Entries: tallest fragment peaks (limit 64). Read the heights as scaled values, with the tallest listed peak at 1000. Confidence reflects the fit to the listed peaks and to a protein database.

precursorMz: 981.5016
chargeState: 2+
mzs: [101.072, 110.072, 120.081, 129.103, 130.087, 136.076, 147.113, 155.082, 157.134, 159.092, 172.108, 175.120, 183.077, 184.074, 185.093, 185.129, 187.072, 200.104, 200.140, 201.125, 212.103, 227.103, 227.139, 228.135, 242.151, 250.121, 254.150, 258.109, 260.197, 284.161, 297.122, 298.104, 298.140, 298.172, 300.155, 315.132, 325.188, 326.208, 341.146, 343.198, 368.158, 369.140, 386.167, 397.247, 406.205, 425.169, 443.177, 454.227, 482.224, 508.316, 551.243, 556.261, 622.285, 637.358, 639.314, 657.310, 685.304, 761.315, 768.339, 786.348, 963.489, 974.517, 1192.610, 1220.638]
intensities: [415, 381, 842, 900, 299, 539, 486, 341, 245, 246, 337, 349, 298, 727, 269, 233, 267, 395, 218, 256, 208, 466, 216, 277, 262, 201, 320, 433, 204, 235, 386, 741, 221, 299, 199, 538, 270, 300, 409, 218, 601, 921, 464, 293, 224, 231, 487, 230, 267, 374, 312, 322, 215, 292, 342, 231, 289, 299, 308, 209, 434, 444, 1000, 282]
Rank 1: QADALSALPESEIETFLK [99%]
Modified residues: none | Chemical formula: C87H140N20O31 | Matched intensity: 57% | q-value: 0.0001 | From protein: ATP-dependent RNA helicase dbp-3 (dbp-3, Q7S5R1) | Location: 145-162 | Precursor neutral mass: 1960.989 Da | Order taken from the database: Q1-A2, L5-L8, P9-I13, T15-F16
What each peak is:
1192.610,y10
369.140,b4-NH3
129.103,y1-H2O
120.081,immonium F
298.104,b3-NH3
368.158,b4-H2O
315.132,b3
443.177,PESE internal
147.113,y1
227.103,PE internal
386.167,b4
258.109,ADA internal
101.072,a1
200.104,b2
297.122,b3-H2O
508.316,y4
639.314,b7-H2O
172.108,a2
556.261,PESEI internal
130.087,y1-NH3
183.077,b2-NH3
637.358,y5
685.304,PESEIE internal
482.224,b5-NH3
187.072,AD internal
201.125,LS internal
157.134,AL-CO internal
185.129,AL internal
343.198,ALSA internal
260.197,y2
300.155,DAL internal

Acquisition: Source organism: Neurospora crassa. Conditions of this sample: strain: FGSC 2489; genotype: wild type; medium: Vogel's salts, pre-grown on 2% sucrose; treatment: D-xylose; dose: 2 mM; time: 2 minute. Cleaved with trypsin. Measured on Q Exactive.